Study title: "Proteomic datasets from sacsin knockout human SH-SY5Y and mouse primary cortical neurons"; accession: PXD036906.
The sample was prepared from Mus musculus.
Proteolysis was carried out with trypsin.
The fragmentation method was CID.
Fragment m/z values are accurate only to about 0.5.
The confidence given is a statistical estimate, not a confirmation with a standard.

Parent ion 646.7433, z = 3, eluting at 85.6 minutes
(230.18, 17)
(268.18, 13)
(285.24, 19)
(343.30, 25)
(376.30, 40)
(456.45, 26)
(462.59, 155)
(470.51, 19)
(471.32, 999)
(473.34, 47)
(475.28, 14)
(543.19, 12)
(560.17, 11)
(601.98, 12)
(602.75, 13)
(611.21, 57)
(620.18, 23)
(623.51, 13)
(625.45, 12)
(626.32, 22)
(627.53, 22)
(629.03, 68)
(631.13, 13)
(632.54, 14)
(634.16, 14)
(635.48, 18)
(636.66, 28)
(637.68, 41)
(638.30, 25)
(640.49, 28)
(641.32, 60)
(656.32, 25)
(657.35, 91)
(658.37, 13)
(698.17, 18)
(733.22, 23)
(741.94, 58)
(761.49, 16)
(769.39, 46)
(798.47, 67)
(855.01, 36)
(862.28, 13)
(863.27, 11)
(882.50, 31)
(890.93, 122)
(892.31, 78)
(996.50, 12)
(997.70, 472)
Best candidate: [TMT6plex]-LLSLLLDQRPSPK[TMT6plex]
Confidence: 99%
Modifications: a TMT 6/10/11-plex tag on the N-terminus and a TMT 6/10/11-plex tag on K13
Error: +0.1 ppm
Explained intensity: 70%
Bond coverage: 9 of 12
From protein: HECT domain E3 ubiquitin protein ligase 4 (Hectd4, E9Q2E4)
Organism: Mus musculus
Precursor neutral mass: 1937.208 Da
Order not fixed by the main ion series: S3-L4, Q8-R9, P10-S11
Identified fragments: {"471.32": "y6++", "997.70": "b7", "462.59": "y6-H2O++", "657.35": "y4", "798.47": "y12++", "741.94": "y11++", "473.34": "y2", "769.39": "b5", "376.30": "y1", "882.50": "b6", "640.49": "y4-NH3", "456.45": "b2", "656.32": "b4", "343.30": "b1", "658.37": "y4 isotope"}